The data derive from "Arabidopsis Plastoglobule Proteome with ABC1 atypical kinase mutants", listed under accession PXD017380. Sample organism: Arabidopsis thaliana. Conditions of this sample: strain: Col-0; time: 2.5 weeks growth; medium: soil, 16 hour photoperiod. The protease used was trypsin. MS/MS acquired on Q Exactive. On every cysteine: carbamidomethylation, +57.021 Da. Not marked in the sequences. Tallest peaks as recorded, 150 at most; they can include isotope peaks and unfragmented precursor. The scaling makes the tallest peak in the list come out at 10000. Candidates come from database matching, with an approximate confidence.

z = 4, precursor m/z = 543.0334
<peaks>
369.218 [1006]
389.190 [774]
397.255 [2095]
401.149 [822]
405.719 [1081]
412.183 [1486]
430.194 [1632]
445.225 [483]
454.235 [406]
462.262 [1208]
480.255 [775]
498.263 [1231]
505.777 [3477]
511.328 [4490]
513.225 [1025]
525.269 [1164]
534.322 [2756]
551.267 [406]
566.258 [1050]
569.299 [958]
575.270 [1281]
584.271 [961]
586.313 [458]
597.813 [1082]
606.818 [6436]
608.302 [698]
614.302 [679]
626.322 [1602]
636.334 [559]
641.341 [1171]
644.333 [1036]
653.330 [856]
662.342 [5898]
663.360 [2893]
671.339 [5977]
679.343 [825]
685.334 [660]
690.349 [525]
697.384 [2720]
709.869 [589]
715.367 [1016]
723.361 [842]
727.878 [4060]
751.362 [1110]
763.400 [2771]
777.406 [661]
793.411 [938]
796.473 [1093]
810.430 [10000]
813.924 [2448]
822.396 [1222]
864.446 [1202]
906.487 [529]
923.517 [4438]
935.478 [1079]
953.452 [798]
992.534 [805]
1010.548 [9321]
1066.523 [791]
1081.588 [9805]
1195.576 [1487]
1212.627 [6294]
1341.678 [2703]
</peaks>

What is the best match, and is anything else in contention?
  GAETALTALEMASLFEHHLK 99%

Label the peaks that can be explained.
810.430 = y6 | 1081.588 = y9 | 1010.548 = y8 | 606.818 = y10^2 | 1212.627 = y10 | 671.339 = y11^2 | 923.517 = y7 | 727.878 = y12^2 | 505.777 = y8^2 | 663.360 = y5 | 763.400 = y13^2 | 534.322 = y4 | 1341.678 = y11 | 813.924 = y14^2 | 397.255 = y3 | 430.194 = b5 | 626.322 = b7-18 | 412.183 = b5-18 | 462.262 = y7^2 | 525.269 = b6-18 | 597.813 = y10-18^2 | 405.719 = y6^2 | 644.333 = b7 | 715.367 = b8 | 793.411 = y6-17 | 992.534 = y8-18 | 906.487 = y7-17

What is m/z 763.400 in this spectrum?
The peak at m/z 763.400 comes from y13^2, that is, the last 13 residues (ALEMASLFEHHLK), charge 2+.

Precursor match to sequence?
Calculation gives m/z 543.0307, hence an error of +5.0 ppm.